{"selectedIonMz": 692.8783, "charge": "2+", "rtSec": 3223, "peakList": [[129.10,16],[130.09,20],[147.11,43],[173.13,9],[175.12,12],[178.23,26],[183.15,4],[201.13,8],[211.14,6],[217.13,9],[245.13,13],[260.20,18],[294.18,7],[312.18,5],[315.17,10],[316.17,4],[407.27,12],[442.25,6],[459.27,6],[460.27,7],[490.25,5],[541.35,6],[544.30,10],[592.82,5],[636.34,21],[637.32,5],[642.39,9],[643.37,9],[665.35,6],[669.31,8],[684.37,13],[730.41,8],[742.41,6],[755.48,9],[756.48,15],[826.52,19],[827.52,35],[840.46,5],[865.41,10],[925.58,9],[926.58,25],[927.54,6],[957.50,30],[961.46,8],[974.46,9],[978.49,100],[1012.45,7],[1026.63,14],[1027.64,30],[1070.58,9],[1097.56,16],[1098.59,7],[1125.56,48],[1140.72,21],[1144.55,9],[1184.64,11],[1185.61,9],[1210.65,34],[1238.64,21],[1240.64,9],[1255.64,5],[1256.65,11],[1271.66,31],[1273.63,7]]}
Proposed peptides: {"ISNLSQVVDFIK and a sodium ion in place of a proton (+21.982 Da), position not fixed by the fragments": 0.90}
Precursor neutral mass: 1383.742 Da
Peak annotations:
m/z 129.10: y1-H2O
m/z 130.09: y1-NH3
m/z 147.11: y1
m/z 173.13: a2
m/z 201.13: b2
m/z 260.20: y2
m/z 315.17: b3
m/z 407.27: y3
m/z 592.82: y10++
m/z 636.34: y11++
m/z 684.37: parent-NH3++
m/z 742.41: b7
m/z 957.50: y8
m/z 961.46: b9-NH3
m/z 978.49: b9
m/z 1070.58: y9
m/z 1097.56: a10
m/z 1125.56: b10
m/z 1184.64: y10
m/z 1210.65: a11
m/z 1238.64: b11
m/z 1271.66: y11

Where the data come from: The sample comes from Pyropia haitanensis. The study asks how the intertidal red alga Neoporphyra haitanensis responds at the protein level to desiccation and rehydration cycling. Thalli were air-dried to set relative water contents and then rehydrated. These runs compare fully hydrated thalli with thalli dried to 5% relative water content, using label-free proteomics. Freeze-dried thalli lysed in SDT buffer, acetone-precipitated, trypsin-digested, desalted; peptides fractionated and analysed by nano-LC (Easy-nLC 1200, PepMap C18) MS/MS on an Orbitrap Fusion Lumos; label-free quantification. For digestion, trypsin was used. Instrument: Orbitrap Fusion Lumos, HCD.